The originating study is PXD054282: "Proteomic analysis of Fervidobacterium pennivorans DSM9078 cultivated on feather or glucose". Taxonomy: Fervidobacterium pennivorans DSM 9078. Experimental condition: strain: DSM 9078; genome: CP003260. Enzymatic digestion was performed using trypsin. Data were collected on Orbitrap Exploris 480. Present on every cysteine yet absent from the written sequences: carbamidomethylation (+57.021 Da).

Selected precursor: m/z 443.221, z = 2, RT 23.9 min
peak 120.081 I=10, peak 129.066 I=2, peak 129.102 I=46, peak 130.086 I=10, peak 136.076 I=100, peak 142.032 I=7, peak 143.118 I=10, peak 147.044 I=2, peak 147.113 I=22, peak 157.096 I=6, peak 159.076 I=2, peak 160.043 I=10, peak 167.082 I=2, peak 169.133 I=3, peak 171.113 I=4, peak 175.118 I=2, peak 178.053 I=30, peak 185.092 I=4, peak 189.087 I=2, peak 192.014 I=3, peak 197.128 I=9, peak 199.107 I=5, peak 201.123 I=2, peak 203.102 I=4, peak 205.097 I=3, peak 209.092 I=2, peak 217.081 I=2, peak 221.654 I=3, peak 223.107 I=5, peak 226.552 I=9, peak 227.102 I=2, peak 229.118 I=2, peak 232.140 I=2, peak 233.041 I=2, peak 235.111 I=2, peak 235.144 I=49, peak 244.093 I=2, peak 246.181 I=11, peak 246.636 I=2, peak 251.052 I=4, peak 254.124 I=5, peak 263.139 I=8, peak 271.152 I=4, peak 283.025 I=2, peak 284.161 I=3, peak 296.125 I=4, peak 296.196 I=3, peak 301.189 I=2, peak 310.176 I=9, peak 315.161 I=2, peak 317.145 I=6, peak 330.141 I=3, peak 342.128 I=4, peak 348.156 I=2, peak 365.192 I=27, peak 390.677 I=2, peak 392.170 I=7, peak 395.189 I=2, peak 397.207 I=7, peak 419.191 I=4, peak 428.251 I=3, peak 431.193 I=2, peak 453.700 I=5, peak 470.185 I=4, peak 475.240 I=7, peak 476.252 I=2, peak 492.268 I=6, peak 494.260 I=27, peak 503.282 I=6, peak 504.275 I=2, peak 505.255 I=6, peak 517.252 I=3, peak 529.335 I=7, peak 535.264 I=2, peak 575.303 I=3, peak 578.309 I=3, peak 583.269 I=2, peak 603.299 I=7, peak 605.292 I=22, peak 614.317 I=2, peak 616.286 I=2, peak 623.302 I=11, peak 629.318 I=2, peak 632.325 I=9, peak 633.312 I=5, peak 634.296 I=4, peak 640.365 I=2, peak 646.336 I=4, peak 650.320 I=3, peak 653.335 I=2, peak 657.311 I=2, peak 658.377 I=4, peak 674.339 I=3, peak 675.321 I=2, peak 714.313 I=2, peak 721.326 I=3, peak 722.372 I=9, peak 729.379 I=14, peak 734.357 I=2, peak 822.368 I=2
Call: YVEPSYK, near certain, 99%
PTMs: none; Calculated mass: 884.4280 Da; Matched intensity: 46%; Cleavages seen: 6 of 6; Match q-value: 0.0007; Neutral mass: 884.427 Da; Residues whose order the peaks leave open: none
Explained peaks:
136.076 immonium Y
235.144 a2
129.102 y1-H2O
494.260 y4
605.292 y5-H2O
147.113 y1
623.302 y5
130.086 y1-NH3
310.176 y2
722.372 y6
263.139 b2
397.207 y3
348.156 internal PSY
476.252 y4-H2O